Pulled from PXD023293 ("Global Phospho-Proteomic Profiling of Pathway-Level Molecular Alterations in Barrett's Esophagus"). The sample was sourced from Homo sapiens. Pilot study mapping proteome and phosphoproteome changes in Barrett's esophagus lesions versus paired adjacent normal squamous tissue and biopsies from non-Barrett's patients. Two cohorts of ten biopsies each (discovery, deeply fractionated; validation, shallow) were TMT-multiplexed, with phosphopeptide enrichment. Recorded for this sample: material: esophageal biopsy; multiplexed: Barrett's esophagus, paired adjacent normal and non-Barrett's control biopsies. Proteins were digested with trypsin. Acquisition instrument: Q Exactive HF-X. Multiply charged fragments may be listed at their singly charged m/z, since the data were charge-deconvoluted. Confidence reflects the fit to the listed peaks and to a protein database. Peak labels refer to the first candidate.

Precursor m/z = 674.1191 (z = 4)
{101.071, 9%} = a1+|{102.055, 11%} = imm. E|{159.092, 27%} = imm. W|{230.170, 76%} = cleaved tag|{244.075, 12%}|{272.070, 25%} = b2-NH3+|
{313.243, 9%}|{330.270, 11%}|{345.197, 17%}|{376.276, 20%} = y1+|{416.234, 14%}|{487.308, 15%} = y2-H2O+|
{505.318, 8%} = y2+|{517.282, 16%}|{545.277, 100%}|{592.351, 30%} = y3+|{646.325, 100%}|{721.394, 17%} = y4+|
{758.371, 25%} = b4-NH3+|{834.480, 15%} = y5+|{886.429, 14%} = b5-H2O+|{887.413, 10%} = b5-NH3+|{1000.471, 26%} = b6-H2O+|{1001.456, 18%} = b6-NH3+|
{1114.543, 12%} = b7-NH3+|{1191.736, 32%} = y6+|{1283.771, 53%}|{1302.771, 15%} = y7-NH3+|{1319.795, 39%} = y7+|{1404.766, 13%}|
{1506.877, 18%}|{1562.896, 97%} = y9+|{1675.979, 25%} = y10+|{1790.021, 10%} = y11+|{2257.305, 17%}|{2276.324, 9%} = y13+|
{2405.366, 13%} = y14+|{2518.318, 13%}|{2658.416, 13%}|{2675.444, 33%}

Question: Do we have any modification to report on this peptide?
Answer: Yes. On the peptide: carbamidomethylation on C2, a TMT 6/10/11-plex tag on K4, a TMT 6/10/11-plex tag on K11 and a TMT 6/10/11-plex tag on K16.

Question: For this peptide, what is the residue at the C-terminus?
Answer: That is lysine (K).

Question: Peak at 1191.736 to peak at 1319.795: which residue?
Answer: The distance between the peaks is 128.059, which fits the residue mass of glutamine (Q), 128.059.

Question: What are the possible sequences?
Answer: QC[Carbamidomethyl]EK[TMT6plex]ENLGWQK[TMT6plex]LESEK[TMT6plex] - near certain, 99%

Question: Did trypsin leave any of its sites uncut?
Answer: 2 skipped, after K4 and K11.

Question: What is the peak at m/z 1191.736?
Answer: It is y6+ at m/z 1191.736: the last 6 residues (KLESEK), charge 1+.